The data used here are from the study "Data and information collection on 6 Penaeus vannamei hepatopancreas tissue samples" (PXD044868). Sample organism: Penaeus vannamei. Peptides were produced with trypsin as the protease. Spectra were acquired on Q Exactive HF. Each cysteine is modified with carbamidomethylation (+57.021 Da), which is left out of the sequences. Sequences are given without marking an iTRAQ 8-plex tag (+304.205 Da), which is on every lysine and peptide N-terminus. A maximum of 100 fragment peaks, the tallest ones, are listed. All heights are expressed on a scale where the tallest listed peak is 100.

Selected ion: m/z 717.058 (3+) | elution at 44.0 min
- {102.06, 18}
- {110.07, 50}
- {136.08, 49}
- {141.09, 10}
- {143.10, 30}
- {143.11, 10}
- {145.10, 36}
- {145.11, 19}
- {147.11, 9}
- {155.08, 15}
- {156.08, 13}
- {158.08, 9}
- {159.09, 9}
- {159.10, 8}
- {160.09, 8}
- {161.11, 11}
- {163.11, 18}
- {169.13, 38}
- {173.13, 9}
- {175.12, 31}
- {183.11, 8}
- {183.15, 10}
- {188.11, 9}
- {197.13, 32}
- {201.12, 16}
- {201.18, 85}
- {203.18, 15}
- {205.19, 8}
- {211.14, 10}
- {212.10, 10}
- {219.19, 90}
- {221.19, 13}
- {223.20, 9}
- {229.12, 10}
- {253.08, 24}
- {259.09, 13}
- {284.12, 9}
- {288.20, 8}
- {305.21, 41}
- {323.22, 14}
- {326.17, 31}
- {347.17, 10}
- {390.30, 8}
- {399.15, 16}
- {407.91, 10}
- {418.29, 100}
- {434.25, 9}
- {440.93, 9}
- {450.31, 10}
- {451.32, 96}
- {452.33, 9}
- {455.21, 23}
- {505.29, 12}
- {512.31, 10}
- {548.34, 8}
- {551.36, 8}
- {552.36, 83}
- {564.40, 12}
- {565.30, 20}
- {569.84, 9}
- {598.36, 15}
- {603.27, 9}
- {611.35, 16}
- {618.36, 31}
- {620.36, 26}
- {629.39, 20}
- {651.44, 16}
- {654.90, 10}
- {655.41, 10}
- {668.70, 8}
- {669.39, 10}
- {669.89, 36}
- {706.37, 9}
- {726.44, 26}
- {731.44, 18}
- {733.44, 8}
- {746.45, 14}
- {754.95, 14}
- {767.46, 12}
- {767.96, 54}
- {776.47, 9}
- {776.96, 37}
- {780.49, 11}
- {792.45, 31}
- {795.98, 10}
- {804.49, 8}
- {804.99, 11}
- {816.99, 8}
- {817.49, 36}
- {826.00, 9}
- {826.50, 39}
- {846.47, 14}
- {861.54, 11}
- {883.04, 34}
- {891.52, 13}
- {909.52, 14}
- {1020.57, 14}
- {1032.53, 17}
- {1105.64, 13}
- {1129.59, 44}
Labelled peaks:
ion	m/z
y1	175.12
y2	288.20
y6	618.36
y7	731.44
y8	846.47
y10	1032.53
y11	1129.59
y11++	565.30
b1	418.29
b4	629.39
b5	792.45
b6	891.52
b7	1020.57
a1	390.30
internal-PGG	212.10
internal-EPG	284.12
internal-VEP	326.17
internal-PGED	399.15
internal-PGGYVE	603.27
imm E	102.06
imm Y	136.08
whole tag	305.21
Peptide: LPGGYVEPGEDLSTAAIR (confidence 90%)
Mods: only the fixed ones | Elemental formula: C88[13C]7H153N24[15N]O31 | Cleavages seen: 11 of 17 | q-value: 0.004 | Protein's organism: Penaeus vannamei | Observed mass: 2148.152 Da | Order not fixed by the main ion series: P2-G4, G9-E10, S13-A16